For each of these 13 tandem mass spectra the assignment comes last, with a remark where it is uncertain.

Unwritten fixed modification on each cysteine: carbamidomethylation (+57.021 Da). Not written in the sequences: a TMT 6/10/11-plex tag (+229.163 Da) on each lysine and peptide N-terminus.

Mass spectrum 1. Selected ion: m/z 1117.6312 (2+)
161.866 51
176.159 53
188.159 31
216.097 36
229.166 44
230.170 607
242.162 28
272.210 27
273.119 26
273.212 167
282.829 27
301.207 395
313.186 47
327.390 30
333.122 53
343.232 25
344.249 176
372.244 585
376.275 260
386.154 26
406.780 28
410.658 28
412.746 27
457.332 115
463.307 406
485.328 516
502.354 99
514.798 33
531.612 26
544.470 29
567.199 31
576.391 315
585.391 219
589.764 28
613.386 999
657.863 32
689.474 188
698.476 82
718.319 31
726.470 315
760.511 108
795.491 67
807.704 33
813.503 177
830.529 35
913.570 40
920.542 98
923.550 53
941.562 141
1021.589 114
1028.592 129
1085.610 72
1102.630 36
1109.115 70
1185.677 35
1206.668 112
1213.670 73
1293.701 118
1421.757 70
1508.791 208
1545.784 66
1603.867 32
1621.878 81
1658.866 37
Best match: AALQISQSGQTCALLSK, 99%
Intensity explained: 90%
Assignments: 376.275 (y1); 463.307 (y2); 576.391 (y3); 689.474 (y4); 760.511 (y5); 920.542 (y6); 1021.589 (y7); 1206.668 (y9); 1293.701 (y10); 1421.757 (y11); 1508.791 (y12); 1621.878 (y13); 301.207 (b1); 372.244 (b2); 485.328 (b3); 613.386 (b4); 726.470 (b5); 813.503 (b6); 941.562 (b7); 1028.592 (b8); 1085.610 (b9); 1213.670 (b10); 1545.784 (b13); 1658.866 (b14); 1603.867 (y13-H2O); 795.491 (b6-H2O); 923.550 (b7-H2O); 273.212 (a1); 344.249 (a2); 457.332 (a3); 585.391 (a4); 698.476 (a5); 913.570 (a7); 1185.677 (a10); 1109.115 (p-NH3²⁺); 216.097 (int SQ); 273.119 (int QSG); 313.186 (int ALQ); 333.122 (int TCA); 230.170 (intact tag)

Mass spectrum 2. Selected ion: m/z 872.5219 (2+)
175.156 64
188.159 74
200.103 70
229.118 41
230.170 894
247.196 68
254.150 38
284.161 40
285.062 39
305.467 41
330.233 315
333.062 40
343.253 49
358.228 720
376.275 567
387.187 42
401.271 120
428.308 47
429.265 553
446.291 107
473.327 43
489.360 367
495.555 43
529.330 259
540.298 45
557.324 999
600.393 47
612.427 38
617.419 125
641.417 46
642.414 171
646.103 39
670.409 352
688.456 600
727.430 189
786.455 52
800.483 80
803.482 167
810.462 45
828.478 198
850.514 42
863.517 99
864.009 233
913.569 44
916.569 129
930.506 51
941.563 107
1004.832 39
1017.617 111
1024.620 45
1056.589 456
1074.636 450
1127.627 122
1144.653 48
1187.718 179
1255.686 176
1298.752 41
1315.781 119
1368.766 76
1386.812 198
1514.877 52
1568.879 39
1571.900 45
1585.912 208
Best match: QAQIGTIDAQIK, 99%
Intensity explained: 87%
Assignments: 376.275 (y1); 489.360 (y2); 617.419 (y3); 688.456 (y4); 803.482 (y5); 916.569 (y6); 1017.617 (y7); 1074.636 (y8); 1187.718 (y9); 1315.781 (y10); 1386.812 (y11); 358.228 (b1); 429.265 (b2); 557.324 (b3); 670.409 (b4); 727.430 (b5); 828.478 (b6); 941.563 (b7); 1056.589 (b8); 1127.627 (b9); 1255.686 (b10); 1368.766 (b11); 600.393 (y3-NH3); 786.455 (y5-NH3); 1298.752 (y10-NH3); 540.298 (b3-NH3); 810.462 (b6-H2O); 330.233 (a1); 401.271 (a2); 529.330 (a3); 642.414 (a4); 800.483 (a6); 913.569 (a7); 863.517 (p-H2O²⁺); 864.009 (p-NH3²⁺); 200.103 (int AQ); 229.118 (int ID); 387.187 (int GTID); 230.170 (intact tag)

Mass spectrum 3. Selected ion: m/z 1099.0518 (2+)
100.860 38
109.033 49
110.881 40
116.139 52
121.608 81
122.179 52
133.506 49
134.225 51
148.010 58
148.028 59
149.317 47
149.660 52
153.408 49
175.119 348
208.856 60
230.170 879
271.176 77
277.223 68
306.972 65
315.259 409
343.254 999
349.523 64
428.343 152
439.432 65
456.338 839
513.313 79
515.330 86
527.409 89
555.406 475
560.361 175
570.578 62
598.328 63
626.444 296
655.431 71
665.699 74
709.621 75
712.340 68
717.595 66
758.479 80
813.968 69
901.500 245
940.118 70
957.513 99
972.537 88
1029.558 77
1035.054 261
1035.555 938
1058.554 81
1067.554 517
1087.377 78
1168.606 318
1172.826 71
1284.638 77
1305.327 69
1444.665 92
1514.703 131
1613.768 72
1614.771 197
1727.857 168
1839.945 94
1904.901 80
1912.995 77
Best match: IIVACDAGM(ox)GSSAM(ox)GAGVLR, 90%
Intensity explained: 49%
Assignments: 175.119 (y1); 515.330 (y5); 343.254 (b1); 456.338 (b2); 555.406 (b3); 626.444 (b4); 901.500 (b6); 972.537 (b7); 1029.558 (b8); 271.176 (y2-NH3); 957.513 (y11-CH4SO); 315.259 (a1); 428.343 (a2); 527.409 (a3); 230.170 (intact tag)

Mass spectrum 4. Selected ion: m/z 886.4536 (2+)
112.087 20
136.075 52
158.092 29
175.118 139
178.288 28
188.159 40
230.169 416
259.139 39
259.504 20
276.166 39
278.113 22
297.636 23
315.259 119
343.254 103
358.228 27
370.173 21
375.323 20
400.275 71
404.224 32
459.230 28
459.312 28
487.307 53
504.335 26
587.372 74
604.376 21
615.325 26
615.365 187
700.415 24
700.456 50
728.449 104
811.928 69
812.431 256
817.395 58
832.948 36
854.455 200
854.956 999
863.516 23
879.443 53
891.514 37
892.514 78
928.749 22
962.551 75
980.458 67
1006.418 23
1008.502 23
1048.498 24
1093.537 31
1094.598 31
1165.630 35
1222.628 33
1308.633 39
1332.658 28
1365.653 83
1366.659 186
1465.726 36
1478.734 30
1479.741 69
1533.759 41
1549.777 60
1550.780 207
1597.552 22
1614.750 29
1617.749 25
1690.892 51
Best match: LGSQIYAM(ox)AGMQTR, 65%; else LGSQIYAMAGM(ox)QTR, 35%
Assignments (first sequence): 175.118 (y1); 276.166 (y2); 404.224 (y3); 343.254 (b1); 400.275 (b2); 487.307 (b3); 615.365 (b4); 728.449 (b5); 891.514 (b6); 962.551 (b7); 158.092 (y1-NH3); 259.139 (y2-NH3); 817.395 (y8-CH4SO); 980.458 (y9-CH4SO); 1093.537 (y10-CH4SO); 1308.633 (y12-CH4SO); 1365.653 (y13-CH4SO); 1478.734 (b12-H2O); 315.259 (a1); 459.312 (a3); 587.372 (a4); 700.456 (a5); 863.516 (a6); 854.455 (p-CH4SO²⁺); 112.087 (imm(R-NH3)); 136.075 (imm(Y)); 230.169 (intact tag)

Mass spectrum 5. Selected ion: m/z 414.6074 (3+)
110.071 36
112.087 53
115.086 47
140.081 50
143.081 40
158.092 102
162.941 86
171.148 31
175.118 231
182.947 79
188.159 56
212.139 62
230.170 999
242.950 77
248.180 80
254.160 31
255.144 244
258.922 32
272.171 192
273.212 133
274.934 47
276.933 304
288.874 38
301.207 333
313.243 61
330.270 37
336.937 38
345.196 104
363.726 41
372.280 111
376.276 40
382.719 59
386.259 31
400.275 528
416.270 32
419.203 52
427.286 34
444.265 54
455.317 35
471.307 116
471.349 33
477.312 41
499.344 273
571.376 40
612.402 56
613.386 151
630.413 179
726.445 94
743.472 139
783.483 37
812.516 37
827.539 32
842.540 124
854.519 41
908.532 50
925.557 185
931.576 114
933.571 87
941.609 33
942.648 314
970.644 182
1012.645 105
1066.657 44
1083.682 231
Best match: AVVNKPR, 99%
Intensity explained: 63%
Assignments: 175.118 (y1); 272.171 (y2); 743.472 (y4); 842.540 (y5); 941.609 (y6); 471.307 (y6²⁺); 301.207 (b1); 400.275 (b2); 499.344 (b3); 613.386 (b4); 970.644 (b5); 158.092 (y1-NH3); 254.160 (y2-H2O); 255.144 (y2-NH3); 612.402 (y3-NH3); 726.445 (y4-NH3); 363.726 (y4-NH3²⁺); 477.312 (b5-NH3²⁺); 273.212 (a1); 372.280 (a2); 471.349 (a3); 942.648 (a5); 455.317 (int KP); 571.376 (int VNK); 112.087 (imm(R-NH3)); 230.170 (intact tag)

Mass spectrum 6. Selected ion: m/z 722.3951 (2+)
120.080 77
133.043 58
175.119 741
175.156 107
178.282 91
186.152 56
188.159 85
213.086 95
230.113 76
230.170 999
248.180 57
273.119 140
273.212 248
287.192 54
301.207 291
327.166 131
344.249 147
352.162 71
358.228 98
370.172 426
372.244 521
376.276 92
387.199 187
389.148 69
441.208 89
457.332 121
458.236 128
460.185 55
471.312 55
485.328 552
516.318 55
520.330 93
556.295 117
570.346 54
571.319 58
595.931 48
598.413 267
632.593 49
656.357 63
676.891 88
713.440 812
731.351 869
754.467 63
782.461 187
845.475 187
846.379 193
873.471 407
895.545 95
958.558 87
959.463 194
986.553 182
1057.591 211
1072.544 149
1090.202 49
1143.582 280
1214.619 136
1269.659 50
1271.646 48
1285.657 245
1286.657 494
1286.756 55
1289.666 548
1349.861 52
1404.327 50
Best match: AALIDCLAPDR, 99%
Intensity explained: 70%
Assignments: 175.119 (y1); 387.199 (y3); 458.236 (y4); 571.319 (y5); 731.351 (y6); 846.379 (y7); 959.463 (y8); 1072.544 (y9); 1143.582 (y10); 301.207 (b1); 372.244 (b2); 485.328 (b3); 598.413 (b4); 713.440 (b5); 873.471 (b6); 986.553 (b7); 1057.591 (b8); 273.119 (y2-NH3); 370.172 (y3-NH3); 441.208 (y4-NH3); 273.212 (a1); 344.249 (a2); 457.332 (a3); 845.475 (a6); 958.558 (a7); 213.086 (int PD); 389.148 (int IDC); 460.185 (int DCLA); 133.043 (imm(C(cam))); 230.170 (intact tag)

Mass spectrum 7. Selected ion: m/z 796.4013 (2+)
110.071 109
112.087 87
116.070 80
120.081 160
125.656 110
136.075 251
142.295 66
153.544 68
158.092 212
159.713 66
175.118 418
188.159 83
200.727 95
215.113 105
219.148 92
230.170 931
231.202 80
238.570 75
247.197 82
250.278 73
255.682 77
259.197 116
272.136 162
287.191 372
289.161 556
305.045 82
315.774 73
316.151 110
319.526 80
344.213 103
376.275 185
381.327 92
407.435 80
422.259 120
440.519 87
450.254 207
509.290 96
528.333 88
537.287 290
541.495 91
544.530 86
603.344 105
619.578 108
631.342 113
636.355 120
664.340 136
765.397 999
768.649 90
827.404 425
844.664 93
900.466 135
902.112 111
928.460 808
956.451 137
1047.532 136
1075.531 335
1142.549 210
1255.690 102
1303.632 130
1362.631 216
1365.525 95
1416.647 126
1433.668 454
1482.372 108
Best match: GYSVEYFVEGGR, 99%
Intensity explained: 66%
Assignments: 175.118 (y1); 289.161 (y3); 664.340 (y6); 827.404 (y7); 956.451 (y8); 1142.549 (y10); 287.191 (b1); 450.254 (b2); 537.287 (b3); 636.355 (b4); 765.397 (b5); 928.460 (b6); 1075.531 (b7); 1303.632 (b9); 158.092 (y1-NH3); 215.113 (y2-NH3); 272.136 (y3-NH3); 259.197 (a1); 422.259 (a2); 509.290 (a3); 900.466 (a6); 1047.532 (a7); 316.151 (int SVE); 112.087 (imm(R-NH3)); 120.081 (imm(F)); 136.075 (imm(Y)); 230.170 (intact tag)

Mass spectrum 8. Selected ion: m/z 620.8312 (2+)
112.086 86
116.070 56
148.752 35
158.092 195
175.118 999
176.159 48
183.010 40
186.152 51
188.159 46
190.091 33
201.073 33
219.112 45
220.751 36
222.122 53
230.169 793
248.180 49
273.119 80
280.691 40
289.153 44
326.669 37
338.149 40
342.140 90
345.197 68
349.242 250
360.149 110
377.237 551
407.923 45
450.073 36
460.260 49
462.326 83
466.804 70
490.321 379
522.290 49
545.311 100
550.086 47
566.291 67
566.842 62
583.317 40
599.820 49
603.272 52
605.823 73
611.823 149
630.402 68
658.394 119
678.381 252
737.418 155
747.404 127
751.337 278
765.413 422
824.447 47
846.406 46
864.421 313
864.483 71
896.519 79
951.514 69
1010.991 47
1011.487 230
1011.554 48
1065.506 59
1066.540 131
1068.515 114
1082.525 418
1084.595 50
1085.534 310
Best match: FIMGSVSDR, 99%
Intensity explained: 64%
Assignments: 175.118 (y1); 751.337 (y7); 864.421 (y8); 377.237 (b1); 490.321 (b2); 678.381 (b4); 765.413 (b5); 864.483 (b6); 951.514 (b7); 1066.540 (b8); 158.092 (y1-NH3); 273.119 (y2-NH3); 360.149 (y3-NH3); 603.272 (y6-NH3); 846.406 (y8-H2O); 747.404 (b5-H2O); 349.242 (a1); 462.326 (a2); 737.418 (a5); 611.823 (p-H2O²⁺); 112.086 (imm(R-NH3)); 230.169 (intact tag)

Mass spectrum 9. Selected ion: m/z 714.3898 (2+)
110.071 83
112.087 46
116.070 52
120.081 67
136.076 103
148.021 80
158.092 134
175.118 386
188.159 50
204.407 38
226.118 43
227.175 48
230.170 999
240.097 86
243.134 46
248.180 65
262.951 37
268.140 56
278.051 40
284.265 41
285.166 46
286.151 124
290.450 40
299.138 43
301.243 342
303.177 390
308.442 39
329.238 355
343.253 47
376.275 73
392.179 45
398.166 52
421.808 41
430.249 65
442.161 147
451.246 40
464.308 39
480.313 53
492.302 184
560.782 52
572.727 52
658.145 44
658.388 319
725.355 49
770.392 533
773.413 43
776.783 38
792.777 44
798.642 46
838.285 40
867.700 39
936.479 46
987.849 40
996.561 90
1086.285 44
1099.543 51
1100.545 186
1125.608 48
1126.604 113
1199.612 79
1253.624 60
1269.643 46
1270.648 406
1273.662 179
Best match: VYYDLLEQR, 99%
Intensity explained: 62%
Assignments: 175.118 (y1); 303.177 (y2); 658.388 (y5); 773.413 (y6); 936.479 (y7); 1099.543 (y8); 329.238 (b1); 492.302 (b2); 770.392 (b4); 996.561 (b6); 1125.608 (b7); 158.092 (y1-NH3); 285.166 (y2-H2O); 286.151 (y2-NH3); 301.243 (a1); 464.308 (a2); 227.175 (int LL); 243.134 (int LE); 392.179 (int YDL); 442.161 (int YYD); 112.087 (imm(R-NH3)); 136.076 (imm(Y)); 230.170 (intact tag)

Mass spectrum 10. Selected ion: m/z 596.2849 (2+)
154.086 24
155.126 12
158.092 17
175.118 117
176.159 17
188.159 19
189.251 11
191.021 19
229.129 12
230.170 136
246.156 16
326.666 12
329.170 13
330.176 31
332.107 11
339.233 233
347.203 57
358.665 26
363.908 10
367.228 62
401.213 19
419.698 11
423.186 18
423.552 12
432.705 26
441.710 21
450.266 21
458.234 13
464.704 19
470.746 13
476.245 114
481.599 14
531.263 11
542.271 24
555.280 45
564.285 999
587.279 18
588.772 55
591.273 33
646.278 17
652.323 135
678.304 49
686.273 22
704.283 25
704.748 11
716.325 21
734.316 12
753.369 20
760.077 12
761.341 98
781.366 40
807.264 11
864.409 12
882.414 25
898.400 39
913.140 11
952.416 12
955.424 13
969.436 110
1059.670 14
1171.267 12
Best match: HM(ox)SDETAR, 99%
Intensity explained: 76%
Assignments: 175.118 (y1); 246.156 (y2); 347.203 (y3); 476.245 (y4); 591.273 (y5); 678.304 (y6); 367.228 (b1); 716.325 (b4); 358.665 (b4²⁺); 423.186 (b5²⁺); 158.092 (y1-NH3); 229.129 (y2-NH3); 330.176 (y3-NH3); 458.234 (y4-H2O); 761.341 (y7-CH4SO); 450.266 (b2-CH4SO); 652.323 (b4-CH4SO); 781.366 (b5-CH4SO); 882.414 (b6-CH4SO); 464.704 (b6-H2O²⁺); 339.233 (a1); 564.285 (p-CH4SO²⁺); 587.279 (p-H2O²⁺); 332.107 (int SDE); 230.170 (intact tag)

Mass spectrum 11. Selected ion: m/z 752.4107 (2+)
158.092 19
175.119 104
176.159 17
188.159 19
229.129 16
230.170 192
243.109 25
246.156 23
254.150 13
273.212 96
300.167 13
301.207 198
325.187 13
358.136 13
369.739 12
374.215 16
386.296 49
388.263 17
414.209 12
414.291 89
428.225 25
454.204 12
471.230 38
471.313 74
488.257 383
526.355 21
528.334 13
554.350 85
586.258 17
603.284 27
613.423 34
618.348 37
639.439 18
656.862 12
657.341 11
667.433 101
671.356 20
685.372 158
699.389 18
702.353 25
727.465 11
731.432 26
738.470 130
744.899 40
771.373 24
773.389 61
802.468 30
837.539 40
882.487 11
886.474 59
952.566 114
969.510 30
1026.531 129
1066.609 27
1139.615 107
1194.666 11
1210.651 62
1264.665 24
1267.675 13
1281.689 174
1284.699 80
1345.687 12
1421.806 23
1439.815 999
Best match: ALGM(ox)LAVDNQAR, 99%
Intensity explained: 55%
Assignments: 175.119 (y1); 246.156 (y2); 374.215 (y3); 488.257 (y4); 603.284 (y5); 702.353 (y6); 773.389 (y7); 886.474 (y8); 301.207 (b1); 414.291 (b2); 471.313 (b3); 618.348 (b4); 731.432 (b5); 802.468 (b6); 158.092 (y1-NH3); 229.129 (y2-NH3); 471.230 (y4-NH3); 586.258 (y5-NH3); 969.510 (y9-CH4SO); 1026.531 (y10-CH4SO); 1139.615 (y11-CH4SO); 554.350 (b4-CH4SO); 667.433 (b5-CH4SO); 738.470 (b6-CH4SO); 837.539 (b7-CH4SO); 952.566 (b8-CH4SO); 1066.609 (b9-CH4SO); 1194.666 (b10-CH4SO); 273.212 (a1); 386.296 (a2); 358.136 (int DNQ); 230.170 (intact tag)

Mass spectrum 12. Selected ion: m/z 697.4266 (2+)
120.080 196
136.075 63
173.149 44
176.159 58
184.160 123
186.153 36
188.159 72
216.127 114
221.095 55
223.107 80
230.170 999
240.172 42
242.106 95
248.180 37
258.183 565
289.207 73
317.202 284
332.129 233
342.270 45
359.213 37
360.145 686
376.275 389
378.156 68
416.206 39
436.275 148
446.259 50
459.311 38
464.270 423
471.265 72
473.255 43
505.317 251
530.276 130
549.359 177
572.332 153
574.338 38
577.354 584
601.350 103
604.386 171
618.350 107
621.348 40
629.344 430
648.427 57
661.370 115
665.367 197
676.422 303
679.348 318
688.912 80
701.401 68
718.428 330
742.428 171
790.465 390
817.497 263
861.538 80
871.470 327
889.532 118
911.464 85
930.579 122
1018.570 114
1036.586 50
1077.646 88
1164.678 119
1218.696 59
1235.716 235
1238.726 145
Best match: SFLVNVEK, 99%
Intensity explained: 51%
Assignments: 376.275 (y1); 505.317 (y2); 604.386 (y3); 718.428 (y4); 817.497 (y5); 930.579 (y6); 1077.646 (y7); 317.202 (b1); 464.270 (b2); 577.354 (b3); 676.422 (b4); 790.465 (b5); 889.532 (b6); 1018.570 (b7); 701.401 (y4-NH3); 446.259 (b2-H2O); 289.207 (a1); 436.275 (a2); 549.359 (a3); 648.427 (a4); 861.538 (a6); 688.912 (p-NH3²⁺); 120.080 (imm(F)); 230.170 (intact tag)

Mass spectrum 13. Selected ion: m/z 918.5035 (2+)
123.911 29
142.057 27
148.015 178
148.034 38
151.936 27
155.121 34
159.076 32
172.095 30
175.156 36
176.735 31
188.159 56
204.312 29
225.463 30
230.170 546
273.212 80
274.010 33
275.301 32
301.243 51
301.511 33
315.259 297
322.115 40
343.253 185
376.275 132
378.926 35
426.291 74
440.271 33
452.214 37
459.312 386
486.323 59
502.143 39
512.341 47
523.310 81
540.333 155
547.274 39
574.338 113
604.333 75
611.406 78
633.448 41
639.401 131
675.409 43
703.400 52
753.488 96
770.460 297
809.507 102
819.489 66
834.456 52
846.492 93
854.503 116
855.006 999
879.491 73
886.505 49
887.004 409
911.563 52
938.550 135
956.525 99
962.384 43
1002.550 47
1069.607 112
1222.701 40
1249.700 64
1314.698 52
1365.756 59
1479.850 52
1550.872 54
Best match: IM(ox)NVLGEPVDM(ox)K, 90%
Intensity explained: 48%
Assignments: 376.275 (y1); 523.310 (y2); 834.456 (y5); 343.253 (b1); 604.333 (b3); 703.400 (b4); 1002.550 (b7); 459.312 (y2-CH4SO); 574.338 (y3-CH4SO); 770.460 (y5-CH4SO); 956.525 (y7-CH4SO); 1069.607 (y8-CH4SO); 426.291 (b2-CH4SO); 540.333 (b3-CH4SO); 639.401 (b4-CH4SO); 809.507 (b6-CH4SO); 938.550 (b7-CH4SO); 1249.700 (b10-CH4SO); 315.259 (a1); 675.409 (a4); 886.505 (p-CH4SO²⁺); 230.170 (intact tag)

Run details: The digest was prepared with trypsin. Recorded on Orbitrap Fusion Lumos.